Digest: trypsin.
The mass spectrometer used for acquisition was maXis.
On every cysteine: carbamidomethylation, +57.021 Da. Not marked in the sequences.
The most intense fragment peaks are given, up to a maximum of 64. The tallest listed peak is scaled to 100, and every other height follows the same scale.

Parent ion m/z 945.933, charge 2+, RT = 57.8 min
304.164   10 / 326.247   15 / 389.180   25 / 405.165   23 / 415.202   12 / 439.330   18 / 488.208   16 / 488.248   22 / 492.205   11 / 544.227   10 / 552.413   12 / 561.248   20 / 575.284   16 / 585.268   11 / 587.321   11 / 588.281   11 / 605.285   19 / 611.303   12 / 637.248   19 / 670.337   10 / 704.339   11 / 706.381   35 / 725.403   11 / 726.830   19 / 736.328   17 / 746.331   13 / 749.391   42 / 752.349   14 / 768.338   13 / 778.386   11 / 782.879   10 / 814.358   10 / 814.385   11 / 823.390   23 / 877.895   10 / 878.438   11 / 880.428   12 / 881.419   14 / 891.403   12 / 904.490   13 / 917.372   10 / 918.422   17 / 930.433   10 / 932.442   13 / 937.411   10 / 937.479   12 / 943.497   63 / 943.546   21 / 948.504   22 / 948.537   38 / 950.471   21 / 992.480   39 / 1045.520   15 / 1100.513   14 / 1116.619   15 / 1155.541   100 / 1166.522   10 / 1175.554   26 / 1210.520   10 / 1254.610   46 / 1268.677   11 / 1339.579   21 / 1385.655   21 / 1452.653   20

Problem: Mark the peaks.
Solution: 405.17 = b3, 637.25 = b5, 736.33 = b6, 749.39 = y6, 878.44 = y7, 937.41 = precursor-NH3 2+, 992.48 = y8, 1155.54 = y9, 1254.61 = y10, 1385.66 = y11

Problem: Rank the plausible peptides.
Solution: LMCTMVYNEFNELAR [high]

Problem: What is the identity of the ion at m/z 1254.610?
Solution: The ion y10 gives the peak at m/z 1254.610; it corresponds to the last 10 residues (VYNEFNELAR), charge 1+.

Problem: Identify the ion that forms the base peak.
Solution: mz=1155.541; ion=y9; description=the last 9 residues (YNEFNELAR), charge 1+

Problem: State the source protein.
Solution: Midasin (MDN1, A0A1P8AUY4), residues 720 to 734; it is shared, with other genes numbering 6.